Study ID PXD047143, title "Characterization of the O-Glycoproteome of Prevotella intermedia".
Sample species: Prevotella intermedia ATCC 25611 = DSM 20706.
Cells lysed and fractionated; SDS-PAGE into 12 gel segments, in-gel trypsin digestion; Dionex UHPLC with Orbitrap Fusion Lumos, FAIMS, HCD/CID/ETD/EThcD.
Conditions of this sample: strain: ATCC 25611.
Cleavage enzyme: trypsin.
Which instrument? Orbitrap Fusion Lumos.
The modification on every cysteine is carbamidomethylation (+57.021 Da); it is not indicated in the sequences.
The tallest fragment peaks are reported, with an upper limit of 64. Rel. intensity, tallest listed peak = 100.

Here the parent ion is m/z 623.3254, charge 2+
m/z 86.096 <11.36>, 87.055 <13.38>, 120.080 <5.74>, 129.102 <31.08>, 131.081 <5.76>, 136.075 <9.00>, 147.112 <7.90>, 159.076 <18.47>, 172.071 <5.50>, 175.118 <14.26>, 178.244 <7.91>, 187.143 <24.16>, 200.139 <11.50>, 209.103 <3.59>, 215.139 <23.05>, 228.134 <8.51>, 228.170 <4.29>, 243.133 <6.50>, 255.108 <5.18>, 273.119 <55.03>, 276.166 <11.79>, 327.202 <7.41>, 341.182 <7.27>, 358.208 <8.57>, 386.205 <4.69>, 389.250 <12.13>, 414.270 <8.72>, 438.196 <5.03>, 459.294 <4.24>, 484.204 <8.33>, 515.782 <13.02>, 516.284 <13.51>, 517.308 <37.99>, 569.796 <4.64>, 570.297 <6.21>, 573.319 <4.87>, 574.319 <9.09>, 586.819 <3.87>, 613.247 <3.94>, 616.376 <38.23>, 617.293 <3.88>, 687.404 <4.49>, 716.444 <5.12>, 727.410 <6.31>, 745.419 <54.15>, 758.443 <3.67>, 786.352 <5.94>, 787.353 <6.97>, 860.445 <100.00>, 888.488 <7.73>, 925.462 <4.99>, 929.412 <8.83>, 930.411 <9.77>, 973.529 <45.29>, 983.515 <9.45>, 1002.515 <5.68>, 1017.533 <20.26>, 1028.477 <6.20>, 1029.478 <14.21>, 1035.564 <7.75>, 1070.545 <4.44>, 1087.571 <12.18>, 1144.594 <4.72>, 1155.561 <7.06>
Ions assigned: L/I immonium 86.096, N immonium 87.055, a2 131.081, b2 159.076, int(GN) 172.071, y1 175.118, int(IT-CO) 187.143, int(NL-CO) 200.139, int(IT) 215.139, int(NL) 228.134, b3-H2O 255.108, b3 273.119, y2 276.166, a4 358.208, b4 386.205, y3 389.250, b5-NH3 484.204, y4 517.308, b6-NH3 613.247, y5 616.376, y6-H2O 727.410, y6 745.419, y7 860.445, y8 973.529, y9-NH3 1070.545, y9 1087.571, y10 1144.594
Proposed peptide: TGNLDEVQITR (firm, 99%)
Elemental formula: C51H88N16O20 | Backbone bonds with an ion: 10 of 10 | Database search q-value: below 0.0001